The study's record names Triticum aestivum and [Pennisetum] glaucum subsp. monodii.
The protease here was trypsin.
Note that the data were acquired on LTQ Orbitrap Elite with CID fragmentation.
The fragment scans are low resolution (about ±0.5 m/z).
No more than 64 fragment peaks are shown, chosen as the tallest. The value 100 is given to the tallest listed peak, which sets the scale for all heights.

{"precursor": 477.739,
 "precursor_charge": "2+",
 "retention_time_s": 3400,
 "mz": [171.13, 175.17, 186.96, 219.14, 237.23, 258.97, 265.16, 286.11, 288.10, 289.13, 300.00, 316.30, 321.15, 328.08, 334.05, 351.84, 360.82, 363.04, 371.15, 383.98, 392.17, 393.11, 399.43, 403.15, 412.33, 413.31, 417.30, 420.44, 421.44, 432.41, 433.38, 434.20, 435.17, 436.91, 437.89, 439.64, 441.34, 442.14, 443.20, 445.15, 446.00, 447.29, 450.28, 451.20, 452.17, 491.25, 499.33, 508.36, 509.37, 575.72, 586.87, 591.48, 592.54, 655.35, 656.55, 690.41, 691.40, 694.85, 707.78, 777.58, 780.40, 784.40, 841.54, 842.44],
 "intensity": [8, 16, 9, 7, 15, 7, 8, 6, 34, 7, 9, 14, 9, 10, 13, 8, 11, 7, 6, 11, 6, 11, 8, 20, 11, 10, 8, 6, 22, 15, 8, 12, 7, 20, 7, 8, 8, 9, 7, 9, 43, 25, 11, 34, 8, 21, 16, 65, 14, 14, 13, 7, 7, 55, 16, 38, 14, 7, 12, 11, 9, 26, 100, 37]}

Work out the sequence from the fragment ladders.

The precursor ion at m/z 477.739 carries charge 2+, so its neutral mass is 953.463 Da.

y series from the C-terminal end, starting value H2O + H+ (19.018):
y1 175.17: +156.15 = R
y2 288.10: +112.93 = L/I
y3 451.20: +163.10 = Y
y4 508.36: +57.16 = G
y5 655.35: +146.99 = tentatively F, or M(+15.99)
y6 784.40: +129.05 = E
y7 841.54: +57.14 = G
The gap from the last y ion to the whole peptide (MH+) is 112.93, which corresponds to L/I

Starting from a proton (1.007), the b series reads from the N-terminus:
b2 171.13: +170.12 = possibly A + V, or G + L/I (order not shown)
b4 447.29: +276.16 = possibly E + F, or E + M(+15.99), or L/I + Y (order not shown)
b ion 780.40: +333.11 = possibly F + W, or M(+15.99) + W (order not shown)
Interval from the last b ion to the full peptide (MH+ less H2O): 156.06 = R

Partial sequence: LGE<146.99>GYLR. L = Leu or Ile.

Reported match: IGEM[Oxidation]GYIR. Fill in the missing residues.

146.99: M[Oxidation], 147.035 by calculation
Total: 953.464 Da calculated, 953.463 Da from the precursor.

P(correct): 99%
Interpreted peaks:
b2	171.13
y1	175.17
y2	288.10
y7++	421.44
b4	447.29
y3	451.20
y3 13C	452.17
y4	508.36
y4 13C	509.37
y5	655.35
b7	780.40
y6	784.40
y7	841.54
y7 13C	842.44